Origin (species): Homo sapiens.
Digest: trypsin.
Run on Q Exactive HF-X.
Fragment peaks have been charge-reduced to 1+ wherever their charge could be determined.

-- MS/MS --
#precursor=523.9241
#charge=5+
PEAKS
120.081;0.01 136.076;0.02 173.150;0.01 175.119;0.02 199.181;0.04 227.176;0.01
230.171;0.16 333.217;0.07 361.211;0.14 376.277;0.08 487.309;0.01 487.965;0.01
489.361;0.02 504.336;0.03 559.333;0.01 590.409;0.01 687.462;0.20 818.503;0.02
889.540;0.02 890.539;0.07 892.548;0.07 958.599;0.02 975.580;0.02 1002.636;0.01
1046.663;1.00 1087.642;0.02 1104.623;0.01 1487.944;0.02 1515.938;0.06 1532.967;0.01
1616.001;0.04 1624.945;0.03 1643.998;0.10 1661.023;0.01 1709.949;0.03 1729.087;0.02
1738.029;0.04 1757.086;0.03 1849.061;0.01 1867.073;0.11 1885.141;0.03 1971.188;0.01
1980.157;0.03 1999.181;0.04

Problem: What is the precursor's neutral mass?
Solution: The neutral mass is 2614.584 Da, from (m/z − 1.00728) × 5.

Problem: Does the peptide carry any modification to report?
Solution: Yes, as follows: a TMT 6/10/11-plex tag on the N-terminus, a TMT 6/10/11-plex tag on K3, a TMT 6/10/11-plex tag on K7 and a TMT 6/10/11-plex tag on K14.

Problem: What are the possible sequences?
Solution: [+229.1629]-LEK[+229.1629]EEAK[+229.1629]QIQNLQK[+229.1629]
Confidence in the match: 0.99

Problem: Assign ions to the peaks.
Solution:
230.171,whole tag
1643.998,b8
376.277,y1
1515.938,b7
1999.181,b11
1616.001,a8
504.336,y2
1757.086,b9
1885.141,b10
1729.087,a9
958.599,b4
1487.944,a7
1087.642,b5
487.309,y2-17
1971.188,a11